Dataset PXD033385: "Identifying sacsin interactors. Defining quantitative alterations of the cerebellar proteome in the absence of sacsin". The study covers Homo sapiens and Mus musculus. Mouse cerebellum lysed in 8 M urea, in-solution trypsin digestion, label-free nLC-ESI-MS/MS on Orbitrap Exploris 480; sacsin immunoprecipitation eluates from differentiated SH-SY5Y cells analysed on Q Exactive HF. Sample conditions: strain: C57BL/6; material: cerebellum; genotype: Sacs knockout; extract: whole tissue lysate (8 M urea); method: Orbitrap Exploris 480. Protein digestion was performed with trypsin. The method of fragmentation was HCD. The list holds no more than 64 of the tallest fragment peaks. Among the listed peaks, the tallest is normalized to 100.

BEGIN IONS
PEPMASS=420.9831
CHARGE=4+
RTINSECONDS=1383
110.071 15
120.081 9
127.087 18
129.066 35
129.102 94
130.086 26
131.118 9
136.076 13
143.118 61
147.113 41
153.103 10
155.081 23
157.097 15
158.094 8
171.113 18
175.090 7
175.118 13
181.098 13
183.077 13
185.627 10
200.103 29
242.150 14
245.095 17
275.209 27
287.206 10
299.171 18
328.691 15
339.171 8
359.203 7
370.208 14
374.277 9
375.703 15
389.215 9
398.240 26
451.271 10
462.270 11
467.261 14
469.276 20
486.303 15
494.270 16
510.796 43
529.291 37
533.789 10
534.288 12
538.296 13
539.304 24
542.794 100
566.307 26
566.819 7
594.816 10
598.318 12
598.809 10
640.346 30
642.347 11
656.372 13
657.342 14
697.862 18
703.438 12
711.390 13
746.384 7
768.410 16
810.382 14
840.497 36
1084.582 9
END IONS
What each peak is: 110.071 immonium H, 129.102 a2, 130.086 y1-NH3, 143.118 internal-GL-CO, 147.113 y1, 157.097 b2, 171.113 internal-GL, 200.103 internal-QA, 242.150 internal-LQ, 245.095 internal-PM[+15.9949], 275.209 y2, 299.171 internal-GLQ, 370.208 internal-GLQA, 374.277 y3, 398.240 b4, 451.271 b5-H2O, 462.270 y8-CH4SO 2+, 469.276 b5, 494.270 y8 2+, 510.796 y9-CH4SO 2+, 533.789 y9-H2O 2+, 534.288 y9-NH3 2+, 542.794 y9 2+, 598.318 y10-NH3 2+, 642.347 y11 2+, 697.862 y12-NH3 2+, 703.438 y6, 840.497 y7, 1084.582 y9
Best hit: VGLQAQPM[+15.9949]HSELVKK, 99%
Modifications: oxidation on M8
Monoisotopic mass: 1679.9029 Da
Bonds covered: 10 of 14
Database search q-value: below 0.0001